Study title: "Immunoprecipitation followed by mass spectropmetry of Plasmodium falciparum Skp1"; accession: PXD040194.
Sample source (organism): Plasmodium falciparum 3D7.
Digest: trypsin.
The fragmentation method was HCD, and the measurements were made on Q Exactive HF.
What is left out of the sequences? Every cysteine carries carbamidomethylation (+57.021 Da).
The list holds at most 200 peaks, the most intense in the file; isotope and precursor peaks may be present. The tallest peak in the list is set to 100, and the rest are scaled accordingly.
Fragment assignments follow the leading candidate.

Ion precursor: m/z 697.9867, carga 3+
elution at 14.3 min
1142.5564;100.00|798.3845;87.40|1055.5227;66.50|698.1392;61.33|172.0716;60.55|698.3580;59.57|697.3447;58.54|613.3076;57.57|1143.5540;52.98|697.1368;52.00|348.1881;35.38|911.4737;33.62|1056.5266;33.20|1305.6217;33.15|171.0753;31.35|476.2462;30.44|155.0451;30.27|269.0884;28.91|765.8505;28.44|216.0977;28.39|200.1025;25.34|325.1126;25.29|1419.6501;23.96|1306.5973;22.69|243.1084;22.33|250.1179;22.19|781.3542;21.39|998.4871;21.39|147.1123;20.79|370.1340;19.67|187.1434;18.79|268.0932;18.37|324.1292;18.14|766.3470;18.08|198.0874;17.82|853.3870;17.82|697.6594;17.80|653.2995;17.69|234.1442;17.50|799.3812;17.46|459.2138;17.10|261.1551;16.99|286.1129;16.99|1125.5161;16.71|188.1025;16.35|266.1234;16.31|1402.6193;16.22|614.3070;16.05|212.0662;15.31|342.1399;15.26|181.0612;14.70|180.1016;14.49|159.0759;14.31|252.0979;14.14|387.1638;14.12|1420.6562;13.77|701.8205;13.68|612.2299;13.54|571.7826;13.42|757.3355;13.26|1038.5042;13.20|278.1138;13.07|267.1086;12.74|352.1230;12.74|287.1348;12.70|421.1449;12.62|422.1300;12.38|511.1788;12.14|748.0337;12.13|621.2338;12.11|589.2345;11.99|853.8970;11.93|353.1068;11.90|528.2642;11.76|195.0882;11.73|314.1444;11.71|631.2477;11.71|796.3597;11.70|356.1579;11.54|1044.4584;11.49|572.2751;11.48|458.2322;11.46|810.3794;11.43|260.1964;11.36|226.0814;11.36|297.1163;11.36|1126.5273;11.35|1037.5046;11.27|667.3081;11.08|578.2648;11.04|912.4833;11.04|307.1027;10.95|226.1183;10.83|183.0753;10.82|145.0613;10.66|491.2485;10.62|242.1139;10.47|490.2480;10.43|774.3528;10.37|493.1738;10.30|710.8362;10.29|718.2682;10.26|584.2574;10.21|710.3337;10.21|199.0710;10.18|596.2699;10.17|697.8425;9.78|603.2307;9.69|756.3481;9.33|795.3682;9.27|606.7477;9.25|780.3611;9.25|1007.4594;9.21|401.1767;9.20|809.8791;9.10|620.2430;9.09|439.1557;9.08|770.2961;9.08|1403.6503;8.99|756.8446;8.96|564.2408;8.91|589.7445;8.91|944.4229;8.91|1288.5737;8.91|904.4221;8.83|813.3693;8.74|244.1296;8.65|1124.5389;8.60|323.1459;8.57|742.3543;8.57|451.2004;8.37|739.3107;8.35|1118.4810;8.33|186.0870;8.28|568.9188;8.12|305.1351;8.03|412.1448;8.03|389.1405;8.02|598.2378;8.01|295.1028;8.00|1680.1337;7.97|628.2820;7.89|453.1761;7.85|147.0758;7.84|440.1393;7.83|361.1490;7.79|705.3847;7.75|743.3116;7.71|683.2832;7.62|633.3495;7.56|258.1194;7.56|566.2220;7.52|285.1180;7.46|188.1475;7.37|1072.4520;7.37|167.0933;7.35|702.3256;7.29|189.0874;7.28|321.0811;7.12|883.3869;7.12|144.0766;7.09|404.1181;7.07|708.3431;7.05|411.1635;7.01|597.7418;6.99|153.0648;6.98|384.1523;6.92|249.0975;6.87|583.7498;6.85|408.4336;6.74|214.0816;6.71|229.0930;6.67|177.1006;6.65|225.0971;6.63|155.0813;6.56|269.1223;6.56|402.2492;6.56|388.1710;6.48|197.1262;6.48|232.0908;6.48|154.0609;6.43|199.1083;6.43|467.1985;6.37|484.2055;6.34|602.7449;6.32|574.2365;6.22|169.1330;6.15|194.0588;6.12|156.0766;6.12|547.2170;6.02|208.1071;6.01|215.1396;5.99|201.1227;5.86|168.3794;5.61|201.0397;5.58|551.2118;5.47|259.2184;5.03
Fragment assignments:
144.08,a2
145.06,internal SG
147.11,y1
154.06,b2-H2O
155.05,b2-NH3
159.08,internal SA
171.08,internal TS-H2O
172.07,b2
186.09,internal GQ
188.10,internal NT-CO
189.09,internal TS
198.09,internal NT-H2O
200.10,internal AQ
201.12,internal SL
214.08,internal SGS-H2O
216.10,internal NT
229.09,internal NN
232.09,internal SGS
243.11,internal QN
244.13,y2-NH3
250.12,internal NY-CO
258.12,a3
261.16,y2
266.12,internal QH
269.09,b3-NH3
269.12,internal SAQ-H2O
278.11,internal NY
286.11,b3
287.13,internal SAQ
314.14,internal AQN
323.15,internal GQH
348.19,y3
370.13,b4-NH3
387.16,b4
388.17,b4 iso1
401.18,internal SAQN
458.23,y4-H2O
459.21,y4-NH3
467.20,internal HQSN
476.25,y4
491.25,y9-NH3²⁺
528.26,y10²⁺
571.78,y11²⁺
596.27,y5-NH3
613.31,y5
614.31,y5 iso1
653.30,y12²⁺
701.82,y13-NH3²⁺
702.33,y13-NH3²⁺ iso1
710.33,y13²⁺
710.84,y13²⁺ iso1
765.85,y14-NH3²⁺
766.35,y14-NH3²⁺ iso1
770.30,b8-NH3
774.35,y14²⁺
780.36,y7-H2O
781.35,y7-NH3
798.38,y7
799.38,y7 iso1
809.88,y15²⁺
810.38,y15²⁺ iso1
853.39,y16²⁺
911.47,y8
912.48,y8 iso1
998.49,y9
1037.50,y10-H2O
1038.50,y10-NH3
1055.52,y10
1056.53,y10 iso1
1124.54,y11-H2O
1125.52,y11-NH3
1126.53,y11-NH3 iso1
1142.56,y11
1143.55,y11 iso1
1288.57,y12-NH3
1305.62,y12
1402.62,y13-NH3
1419.65,y13
1420.66,y13 iso1
Shortlist:
1) GNNTSAQNYSGSLGQHQSNK, high, 99%
Mods: none | Calculated monoisotopic mass: 2090.9366 Da | Error: +0.8 ppm | Cleavages seen: 17 of 19 | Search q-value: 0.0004 | From protein: CHCH domain-containing protein (PF3D7_1234900, Q8I573) | Location: 30-49 | Species: Plasmodium falciparum | Order not shown by the fragments: G1-N2, G14-Q15